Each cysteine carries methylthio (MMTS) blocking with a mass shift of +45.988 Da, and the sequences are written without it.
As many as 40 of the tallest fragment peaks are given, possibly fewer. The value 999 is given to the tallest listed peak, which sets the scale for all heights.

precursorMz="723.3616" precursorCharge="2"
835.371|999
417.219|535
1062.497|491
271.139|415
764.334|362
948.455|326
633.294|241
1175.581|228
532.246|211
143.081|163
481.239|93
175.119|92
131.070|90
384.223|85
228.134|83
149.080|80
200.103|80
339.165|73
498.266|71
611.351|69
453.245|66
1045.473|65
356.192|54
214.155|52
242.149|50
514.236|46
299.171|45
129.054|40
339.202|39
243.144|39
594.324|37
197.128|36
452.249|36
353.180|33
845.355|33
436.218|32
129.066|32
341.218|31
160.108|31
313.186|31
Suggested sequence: AAQLNIAMTN[+0.9840]GNAR, confident, 99%
Calculated monoisotopic mass: 1444.7093 Da; Mass error: -0.4 ppm; Matched intensity: 88%; From protein: Ribosomal protein L32e (AXG93_4875s1540, A0A176WNJ9); Position in protein: 113-126; Taxon: Marchantia polymorpha; Measured neutral mass: 1444.709 Da
Labelled peaks:
mz,ion
835.37,y8
417.22,y4
1062.50,y10
271.14,b3
764.33,y7
948.46,y9
633.29,y6
1175.58,y11
532.25,y5
143.08,b2
481.24,b5-NH3
175.12,y1
384.22,b4
228.13,int. LN
200.10,int. AQ
498.27,b5
611.35,b6
1045.47,y10-NH3
356.19,int. QLN
214.16,int. QL-CO
242.15,int. QL
299.17,int. NIA
243.14,a3
594.32,b6-NH3
341.22,int. LNI
313.19,int. AQL

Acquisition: The sample derives from Marchantia polymorpha. Proteins were proteolysed with trypsin. Run on Orbitrap Exploris 480, fragmented with HCD.